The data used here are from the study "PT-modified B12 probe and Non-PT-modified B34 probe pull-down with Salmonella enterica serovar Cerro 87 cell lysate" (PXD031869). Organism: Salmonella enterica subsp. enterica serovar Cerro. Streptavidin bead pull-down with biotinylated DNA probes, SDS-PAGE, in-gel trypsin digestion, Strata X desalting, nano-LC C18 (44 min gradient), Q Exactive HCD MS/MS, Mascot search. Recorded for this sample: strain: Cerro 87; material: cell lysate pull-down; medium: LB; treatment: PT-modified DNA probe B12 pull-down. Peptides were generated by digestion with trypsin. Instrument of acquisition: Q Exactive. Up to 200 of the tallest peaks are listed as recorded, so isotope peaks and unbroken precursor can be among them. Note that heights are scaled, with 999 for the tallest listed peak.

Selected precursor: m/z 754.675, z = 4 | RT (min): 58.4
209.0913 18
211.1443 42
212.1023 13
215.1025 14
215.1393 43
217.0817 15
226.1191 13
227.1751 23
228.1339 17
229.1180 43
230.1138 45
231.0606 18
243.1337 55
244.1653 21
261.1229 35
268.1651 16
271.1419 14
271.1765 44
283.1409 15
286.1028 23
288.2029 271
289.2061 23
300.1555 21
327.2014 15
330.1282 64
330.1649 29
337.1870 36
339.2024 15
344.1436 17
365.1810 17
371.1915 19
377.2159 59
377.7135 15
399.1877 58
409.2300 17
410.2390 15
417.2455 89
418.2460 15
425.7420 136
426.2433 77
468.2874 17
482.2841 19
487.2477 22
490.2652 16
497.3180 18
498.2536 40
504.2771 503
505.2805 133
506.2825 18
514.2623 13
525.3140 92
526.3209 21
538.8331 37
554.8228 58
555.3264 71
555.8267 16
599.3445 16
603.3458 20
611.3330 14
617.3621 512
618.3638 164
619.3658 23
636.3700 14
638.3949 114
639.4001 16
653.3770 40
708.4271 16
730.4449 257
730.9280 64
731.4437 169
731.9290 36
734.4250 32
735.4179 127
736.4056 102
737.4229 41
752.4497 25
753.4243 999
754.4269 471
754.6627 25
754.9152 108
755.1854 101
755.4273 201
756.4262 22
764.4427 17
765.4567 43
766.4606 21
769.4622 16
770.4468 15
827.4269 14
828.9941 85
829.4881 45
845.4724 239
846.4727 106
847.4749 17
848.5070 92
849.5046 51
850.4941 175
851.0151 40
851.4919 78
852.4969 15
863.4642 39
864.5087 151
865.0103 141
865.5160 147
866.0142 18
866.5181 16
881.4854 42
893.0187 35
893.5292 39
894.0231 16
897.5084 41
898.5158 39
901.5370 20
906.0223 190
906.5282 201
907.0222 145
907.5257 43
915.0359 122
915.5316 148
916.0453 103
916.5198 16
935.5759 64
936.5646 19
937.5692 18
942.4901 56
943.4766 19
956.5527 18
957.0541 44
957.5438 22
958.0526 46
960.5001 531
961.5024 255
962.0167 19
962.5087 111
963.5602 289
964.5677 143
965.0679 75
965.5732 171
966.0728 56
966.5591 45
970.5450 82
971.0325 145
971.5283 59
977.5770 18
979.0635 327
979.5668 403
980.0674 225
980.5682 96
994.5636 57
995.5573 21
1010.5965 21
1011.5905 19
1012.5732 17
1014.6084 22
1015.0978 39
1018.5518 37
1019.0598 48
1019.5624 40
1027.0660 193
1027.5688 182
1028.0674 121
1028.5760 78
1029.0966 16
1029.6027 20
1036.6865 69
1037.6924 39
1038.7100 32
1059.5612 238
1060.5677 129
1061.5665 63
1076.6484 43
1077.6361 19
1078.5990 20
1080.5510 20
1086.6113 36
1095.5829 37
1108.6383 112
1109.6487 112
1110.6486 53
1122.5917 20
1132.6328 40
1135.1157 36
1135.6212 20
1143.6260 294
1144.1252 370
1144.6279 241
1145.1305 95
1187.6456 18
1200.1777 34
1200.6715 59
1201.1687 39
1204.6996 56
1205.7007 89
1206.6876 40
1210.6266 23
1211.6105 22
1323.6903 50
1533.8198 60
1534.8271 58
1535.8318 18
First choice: RPTGLLDPIIEVRPVATQVDDLLSEIR
ID confidence: confident
Not ruled out: -
Modified residues: none
Elemental formula: C133H227N37O42
Theoretical neutral mass: 3014.6764 Da
Explained intensity: 61%
Precursor neutral mass: 3014.671 Da
Cleavage: one end was not made by the enzyme
Peak labels: y8 at 960.50, y5 at 617.36, y4 at 504.28, b18++ M+1 at 979.57, b21++ M+1 at 1144.13, b18++ at 979.06, b21++ at 1143.63, b9 at 963.56, y2 at 288.20, y6 at 730.44, y8 M+1 at 961.50, b21++ M+2 at 1144.63, y7 at 845.47, y9 at 1059.56, b18++ M+2 at 980.07, y18++ at 1027.07, y18++ M+1 at 1027.57, b9 M+2 at 965.57, y6 M+1 at 731.44, y5 M+1 at 618.36, b16++ at 864.51, b17++ M+1 at 915.53, b16++ M+2 at 865.52, b9 M+1 at 964.57, b16++ M+1 at 865.01, b8++ at 425.74, y4 M+1 at 505.28, y9 M+1 at 1060.57, b7-H2O at 735.42, b17++ at 915.04, y18++ M+2 at 1028.07, b6 at 638.39, y8 M+2 at 962.51, y7 M+1 at 846.47, b7-NH3 at 736.41, b18++ M+3 at 980.57, b21++ M+3 at 1145.13, b5 at 525.31, y3 at 417.25, b15++ at 828.99, b18-NH3++ at 970.55, y18++ M+3 at 1028.58, b8++ M+1 at 426.24, internal VDD at 330.13, b13++ at 730.93, y9 M+2 at 1061.57, b7++ at 377.22, b22++ M+1 at 1200.67, y8-H2O at 942.49, internal IE at 243.13, y18-NH3++ M+1 at 1019.06, internal TQ at 230.11, y2-NH3 at 271.18, internal LD at 229.12, b10 at 1076.65, internal IE-CO at 215.14, internal PI at 211.14, y18-NH3++ M+2 at 1019.56, b22++ M+2 at 1201.17, y18-NH3++ at 1018.55, b21-NH3++ at 1135.12, b22++ at 1200.18, internal LSE at 330.16, internal LL at 227.18, y2 M+1 at 289.21, y5 M+2 at 619.37, y4-NH3 at 487.25, b5 M+1 at 526.32, b11++ at 603.35, b21-NH3++ M+1 at 1135.62, y8-NH3 at 943.48, b9++ at 482.28, y17-NH3++ at 962.02, y4 M+2 at 506.28, a5 at 497.32, internal DD at 231.06, b16++ M+3 at 866.01, internal DDL at 344.14, internal QV at 228.13, y7 M+2 at 847.47, b6 M+1 at 639.40, internal PVA at 268.17, y5-H2O at 599.34, y3 M+1 at 418.25, internal SE at 217.08, b14-H2O++ at 770.45, internal VD at 215.10, internal TQ-H2O at 212.10